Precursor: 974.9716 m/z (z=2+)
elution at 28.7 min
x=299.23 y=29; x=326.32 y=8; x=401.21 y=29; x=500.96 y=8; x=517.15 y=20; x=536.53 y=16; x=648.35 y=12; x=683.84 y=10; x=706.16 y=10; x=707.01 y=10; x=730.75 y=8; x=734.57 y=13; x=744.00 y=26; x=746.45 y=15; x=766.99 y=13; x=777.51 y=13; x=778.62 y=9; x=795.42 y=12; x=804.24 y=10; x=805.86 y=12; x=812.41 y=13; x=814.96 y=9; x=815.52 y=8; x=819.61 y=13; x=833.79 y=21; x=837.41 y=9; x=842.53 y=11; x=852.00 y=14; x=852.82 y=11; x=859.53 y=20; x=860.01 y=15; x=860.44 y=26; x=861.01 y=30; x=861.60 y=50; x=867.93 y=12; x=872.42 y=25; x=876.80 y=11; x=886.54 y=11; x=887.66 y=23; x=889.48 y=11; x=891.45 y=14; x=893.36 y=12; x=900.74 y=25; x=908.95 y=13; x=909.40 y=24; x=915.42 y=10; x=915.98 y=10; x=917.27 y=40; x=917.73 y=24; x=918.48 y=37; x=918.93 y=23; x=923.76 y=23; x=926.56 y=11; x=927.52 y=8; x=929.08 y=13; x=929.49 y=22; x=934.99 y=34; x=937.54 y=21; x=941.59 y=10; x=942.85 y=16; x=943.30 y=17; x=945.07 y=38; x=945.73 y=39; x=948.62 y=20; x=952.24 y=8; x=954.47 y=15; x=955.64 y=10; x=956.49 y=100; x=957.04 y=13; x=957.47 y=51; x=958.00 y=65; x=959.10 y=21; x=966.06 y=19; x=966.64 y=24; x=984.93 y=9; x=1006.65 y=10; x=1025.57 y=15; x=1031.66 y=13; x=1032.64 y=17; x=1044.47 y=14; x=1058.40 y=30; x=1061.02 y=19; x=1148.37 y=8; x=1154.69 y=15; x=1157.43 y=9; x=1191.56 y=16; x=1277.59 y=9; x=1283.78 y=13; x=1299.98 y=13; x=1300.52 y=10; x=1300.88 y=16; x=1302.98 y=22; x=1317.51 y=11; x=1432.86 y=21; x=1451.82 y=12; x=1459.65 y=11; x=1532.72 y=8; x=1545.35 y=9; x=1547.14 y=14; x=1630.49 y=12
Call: MPSTSKQEAAGNDLTEAAK (fairly high, 90%)
Modified residues: none; Calculated monoisotopic mass: 1947.9208 Da; Explained intensity: 9%; Backbone bonds with an ion: 5 of 18; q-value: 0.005; Precursor neutral mass: 1947.929 Da; Residues whose order the peaks leave open: M1-P2, S3-T4, S5-E8, N12-K19
Explained peaks: y8 = 861.60, y17++ = 861.01, b8-NH3 = 872.42, prec-H2O++ = 966.06, b10 = 1031.66, b13 or y13 = 1317.51, b8 = 889.48, y15 = 1532.72

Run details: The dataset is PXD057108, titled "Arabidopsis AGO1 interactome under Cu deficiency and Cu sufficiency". Organism: Arabidopsis thaliana. Recorded for this sample: strain: Col-0; material: seedlings; time: 12 days growth; extract: Strep-Tactin affinity purification of TST-AGO1 complexes. Digestion enzyme: trypsin. Run on Orbitrap Fusion, fragmented with CID. Fragments were measured at unit resolution, so match them within 0.5 m/z.